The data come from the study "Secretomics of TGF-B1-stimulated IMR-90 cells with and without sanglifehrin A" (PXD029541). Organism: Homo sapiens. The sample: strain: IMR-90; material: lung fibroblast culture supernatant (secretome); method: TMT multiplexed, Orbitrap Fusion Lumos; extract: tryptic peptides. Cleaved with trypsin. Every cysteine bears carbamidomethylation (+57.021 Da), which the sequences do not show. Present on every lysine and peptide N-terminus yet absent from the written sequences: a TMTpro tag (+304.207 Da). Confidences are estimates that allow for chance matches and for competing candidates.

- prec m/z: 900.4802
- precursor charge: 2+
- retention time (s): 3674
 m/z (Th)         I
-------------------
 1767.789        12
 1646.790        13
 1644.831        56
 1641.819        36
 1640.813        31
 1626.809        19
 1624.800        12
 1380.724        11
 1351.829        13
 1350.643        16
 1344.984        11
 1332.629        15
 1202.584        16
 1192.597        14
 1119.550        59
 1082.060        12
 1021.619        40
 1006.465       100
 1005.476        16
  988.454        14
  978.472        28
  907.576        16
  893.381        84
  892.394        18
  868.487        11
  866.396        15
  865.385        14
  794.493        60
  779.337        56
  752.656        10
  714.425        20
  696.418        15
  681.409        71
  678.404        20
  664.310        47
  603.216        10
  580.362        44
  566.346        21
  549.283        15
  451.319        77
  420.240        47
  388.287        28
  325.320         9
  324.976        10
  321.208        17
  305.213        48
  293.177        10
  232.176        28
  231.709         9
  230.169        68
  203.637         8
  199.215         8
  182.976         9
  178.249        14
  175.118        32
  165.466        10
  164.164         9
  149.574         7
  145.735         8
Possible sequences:
1. DEDN[Deamidated]NLLTEK (almost certain)
Calculated monoisotopic mass: 1798.9446 Da
Explained intensity: 56%
Cleavages seen: 9 of 9
Taxon: Homo sapiens
Peak annotations: 451.319 y(1) | 580.362 y(2) | 681.409 y(3) | 794.493 y(4) | 907.576 y(5) | 1021.619 y(6) | 1380.724 y(9) | 420.240 b(1) | 549.283 b(2) | 664.310 b(3) | 779.337 b(4) | 893.381 b(5) | 1006.465 b(6) | 1119.550 b(7) | 988.454 b(6)-H2O | 1202.584 b(8)-H2O | 865.385 a(5) | 978.472 a(6) | 305.213 cleaved tag | 866.396 a(5) isotope